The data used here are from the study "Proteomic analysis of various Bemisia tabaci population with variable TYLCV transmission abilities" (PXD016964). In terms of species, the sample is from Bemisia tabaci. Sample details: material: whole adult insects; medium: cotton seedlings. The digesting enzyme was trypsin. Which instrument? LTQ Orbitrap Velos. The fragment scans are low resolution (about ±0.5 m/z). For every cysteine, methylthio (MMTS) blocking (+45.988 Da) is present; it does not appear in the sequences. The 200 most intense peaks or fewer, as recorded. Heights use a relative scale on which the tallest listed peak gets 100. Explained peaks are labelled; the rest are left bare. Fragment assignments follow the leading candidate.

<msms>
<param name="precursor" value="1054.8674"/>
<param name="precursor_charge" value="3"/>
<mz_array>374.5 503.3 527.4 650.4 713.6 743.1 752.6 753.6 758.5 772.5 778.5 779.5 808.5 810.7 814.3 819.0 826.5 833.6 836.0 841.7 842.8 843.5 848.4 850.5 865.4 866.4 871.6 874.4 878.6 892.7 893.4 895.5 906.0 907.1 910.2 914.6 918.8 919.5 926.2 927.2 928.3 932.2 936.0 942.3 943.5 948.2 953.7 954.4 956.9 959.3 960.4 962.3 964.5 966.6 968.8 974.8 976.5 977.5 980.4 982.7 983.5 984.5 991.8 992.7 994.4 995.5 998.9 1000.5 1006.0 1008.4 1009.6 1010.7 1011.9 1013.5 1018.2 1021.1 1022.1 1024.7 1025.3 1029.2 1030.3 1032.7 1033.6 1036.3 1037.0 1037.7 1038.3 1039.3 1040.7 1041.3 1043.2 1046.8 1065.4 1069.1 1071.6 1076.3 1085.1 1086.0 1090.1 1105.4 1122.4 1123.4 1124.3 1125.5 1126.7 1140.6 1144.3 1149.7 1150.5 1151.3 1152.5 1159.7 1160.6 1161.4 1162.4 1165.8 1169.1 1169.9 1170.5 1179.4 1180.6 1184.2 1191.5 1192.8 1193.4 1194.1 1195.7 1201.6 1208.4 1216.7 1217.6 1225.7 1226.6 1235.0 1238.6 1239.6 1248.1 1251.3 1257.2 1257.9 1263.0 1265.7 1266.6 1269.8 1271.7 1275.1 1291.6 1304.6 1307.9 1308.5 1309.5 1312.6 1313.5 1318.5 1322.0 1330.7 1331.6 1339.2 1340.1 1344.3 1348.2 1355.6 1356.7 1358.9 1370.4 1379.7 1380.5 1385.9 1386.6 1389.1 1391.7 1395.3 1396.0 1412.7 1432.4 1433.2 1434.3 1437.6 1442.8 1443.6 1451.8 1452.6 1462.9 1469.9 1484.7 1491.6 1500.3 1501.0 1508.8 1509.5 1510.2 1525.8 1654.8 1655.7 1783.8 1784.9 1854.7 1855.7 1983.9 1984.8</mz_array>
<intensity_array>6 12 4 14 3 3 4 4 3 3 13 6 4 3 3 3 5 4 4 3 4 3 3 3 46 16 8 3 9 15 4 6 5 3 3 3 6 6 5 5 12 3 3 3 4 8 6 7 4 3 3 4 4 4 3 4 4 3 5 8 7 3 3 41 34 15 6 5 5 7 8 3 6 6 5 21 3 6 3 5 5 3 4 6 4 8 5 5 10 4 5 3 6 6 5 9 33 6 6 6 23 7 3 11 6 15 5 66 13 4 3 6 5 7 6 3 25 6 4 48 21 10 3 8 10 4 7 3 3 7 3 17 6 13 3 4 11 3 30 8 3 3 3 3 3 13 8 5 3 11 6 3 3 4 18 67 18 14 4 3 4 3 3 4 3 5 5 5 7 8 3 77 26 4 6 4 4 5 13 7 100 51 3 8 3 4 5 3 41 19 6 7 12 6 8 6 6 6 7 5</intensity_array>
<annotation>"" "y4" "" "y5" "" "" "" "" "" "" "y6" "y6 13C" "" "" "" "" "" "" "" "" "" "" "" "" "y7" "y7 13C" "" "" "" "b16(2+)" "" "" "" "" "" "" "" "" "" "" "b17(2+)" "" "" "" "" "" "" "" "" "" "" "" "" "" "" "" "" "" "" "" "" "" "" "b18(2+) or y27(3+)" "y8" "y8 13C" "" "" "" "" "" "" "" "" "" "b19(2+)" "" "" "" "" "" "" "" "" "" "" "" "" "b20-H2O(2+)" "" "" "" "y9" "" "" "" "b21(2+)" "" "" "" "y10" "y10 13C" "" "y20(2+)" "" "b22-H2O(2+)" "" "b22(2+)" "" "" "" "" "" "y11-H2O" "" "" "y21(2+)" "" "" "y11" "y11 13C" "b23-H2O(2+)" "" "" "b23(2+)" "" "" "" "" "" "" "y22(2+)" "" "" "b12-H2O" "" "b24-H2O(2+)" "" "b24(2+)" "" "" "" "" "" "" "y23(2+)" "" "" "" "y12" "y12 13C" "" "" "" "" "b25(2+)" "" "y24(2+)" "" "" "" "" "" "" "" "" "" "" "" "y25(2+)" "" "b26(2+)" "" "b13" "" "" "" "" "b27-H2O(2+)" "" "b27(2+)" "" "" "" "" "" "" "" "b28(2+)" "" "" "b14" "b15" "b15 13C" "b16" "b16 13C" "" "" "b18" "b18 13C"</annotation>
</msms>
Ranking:
#1 ADLSVQVLSLTERLEEAEGGAESQFEINK (very strong, 99%)
Modifications: none
Explained intensity: 55%
Cleavages seen: 22 of 28
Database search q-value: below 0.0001
Protein match: Uncharacterized protein (BEMITA_LOCUS10625, A0A9P0AG13)
Stretches of unproven order: A1-S4, L10-R13